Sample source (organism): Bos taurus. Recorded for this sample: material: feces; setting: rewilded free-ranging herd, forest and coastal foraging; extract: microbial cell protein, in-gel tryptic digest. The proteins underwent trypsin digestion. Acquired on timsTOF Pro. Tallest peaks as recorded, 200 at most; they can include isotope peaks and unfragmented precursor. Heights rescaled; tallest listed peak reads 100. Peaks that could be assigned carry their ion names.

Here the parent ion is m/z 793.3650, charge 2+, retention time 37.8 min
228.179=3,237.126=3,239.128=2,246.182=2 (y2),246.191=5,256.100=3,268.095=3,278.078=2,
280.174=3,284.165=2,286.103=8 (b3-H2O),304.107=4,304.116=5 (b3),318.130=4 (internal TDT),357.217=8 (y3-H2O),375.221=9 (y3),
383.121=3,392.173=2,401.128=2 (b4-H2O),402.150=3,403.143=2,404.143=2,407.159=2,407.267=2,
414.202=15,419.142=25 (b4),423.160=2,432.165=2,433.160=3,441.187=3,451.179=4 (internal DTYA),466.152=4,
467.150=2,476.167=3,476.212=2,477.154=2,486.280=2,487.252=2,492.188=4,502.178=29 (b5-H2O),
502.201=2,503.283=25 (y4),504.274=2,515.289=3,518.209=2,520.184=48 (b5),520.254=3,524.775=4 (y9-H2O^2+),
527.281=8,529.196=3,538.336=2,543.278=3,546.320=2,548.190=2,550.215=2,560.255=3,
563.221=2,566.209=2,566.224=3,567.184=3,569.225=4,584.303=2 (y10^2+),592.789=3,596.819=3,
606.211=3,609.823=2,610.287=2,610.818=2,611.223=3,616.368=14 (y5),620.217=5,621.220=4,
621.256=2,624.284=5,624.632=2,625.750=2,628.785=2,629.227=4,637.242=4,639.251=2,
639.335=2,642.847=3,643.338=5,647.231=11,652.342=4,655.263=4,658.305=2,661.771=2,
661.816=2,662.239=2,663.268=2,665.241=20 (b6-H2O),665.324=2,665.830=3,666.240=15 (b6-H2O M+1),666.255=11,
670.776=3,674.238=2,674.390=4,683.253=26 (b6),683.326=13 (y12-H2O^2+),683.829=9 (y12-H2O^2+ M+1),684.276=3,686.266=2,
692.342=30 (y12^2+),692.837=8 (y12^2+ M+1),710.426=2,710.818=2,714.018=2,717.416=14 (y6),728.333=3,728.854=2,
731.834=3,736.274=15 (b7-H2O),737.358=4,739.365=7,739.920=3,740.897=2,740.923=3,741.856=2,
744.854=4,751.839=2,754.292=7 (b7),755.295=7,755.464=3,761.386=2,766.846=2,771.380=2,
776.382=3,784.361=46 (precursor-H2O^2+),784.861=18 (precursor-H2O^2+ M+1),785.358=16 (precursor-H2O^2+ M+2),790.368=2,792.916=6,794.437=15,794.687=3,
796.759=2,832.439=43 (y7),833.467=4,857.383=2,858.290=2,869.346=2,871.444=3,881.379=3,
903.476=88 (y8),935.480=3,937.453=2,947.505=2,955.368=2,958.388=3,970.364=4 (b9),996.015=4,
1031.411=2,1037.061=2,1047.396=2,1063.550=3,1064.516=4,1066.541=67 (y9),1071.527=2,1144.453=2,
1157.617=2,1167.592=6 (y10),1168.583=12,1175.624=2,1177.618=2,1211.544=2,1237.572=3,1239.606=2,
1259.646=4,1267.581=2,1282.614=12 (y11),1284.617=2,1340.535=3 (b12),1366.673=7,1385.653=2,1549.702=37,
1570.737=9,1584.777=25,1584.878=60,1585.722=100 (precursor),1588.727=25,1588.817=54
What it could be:
1. DSTDTYADTLQEVK, probability 0.99
Modified residues: none
Elemental formula: C66H104N16O29
From protein: Granzyme B (LOC508646, F1MTF4)
Position in protein: 150-163
Organism: Bos taurus
Order not fixed by the main ion series: D1-S2, V13-K14